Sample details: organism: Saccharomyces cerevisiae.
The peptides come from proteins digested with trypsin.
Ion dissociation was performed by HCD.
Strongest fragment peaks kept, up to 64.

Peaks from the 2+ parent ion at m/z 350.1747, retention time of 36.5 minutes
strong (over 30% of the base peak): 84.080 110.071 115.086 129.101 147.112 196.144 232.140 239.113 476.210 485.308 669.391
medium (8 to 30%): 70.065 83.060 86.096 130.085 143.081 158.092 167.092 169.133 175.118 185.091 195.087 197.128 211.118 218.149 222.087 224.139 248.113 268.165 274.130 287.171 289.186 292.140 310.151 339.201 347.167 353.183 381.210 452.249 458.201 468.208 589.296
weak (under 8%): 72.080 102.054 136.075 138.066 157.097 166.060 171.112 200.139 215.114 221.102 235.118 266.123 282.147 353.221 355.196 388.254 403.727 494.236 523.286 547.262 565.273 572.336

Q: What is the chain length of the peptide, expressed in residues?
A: It contains 7 residues.

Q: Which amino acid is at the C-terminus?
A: R, arginine.

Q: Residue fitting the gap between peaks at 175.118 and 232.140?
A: Gap 57.022: glycine (G), residue mass 57.021.

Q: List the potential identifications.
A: SPAPDGR - 85%; else something else - 15%

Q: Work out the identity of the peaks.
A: 70.07 -> immonium P; 157.10 -> a2; 158.09 -> y1-NH3; 175.12 -> y1; 185.09 -> b2; 215.11 -> y2-NH3; 232.14 -> y2; 347.17 -> y3; 353.18 -> b4; 468.21 -> b5

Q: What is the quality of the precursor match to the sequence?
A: From the calculated m/z, 350.1747, an error of +0.1 ppm follows.

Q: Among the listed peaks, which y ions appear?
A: y1, y2 and y3.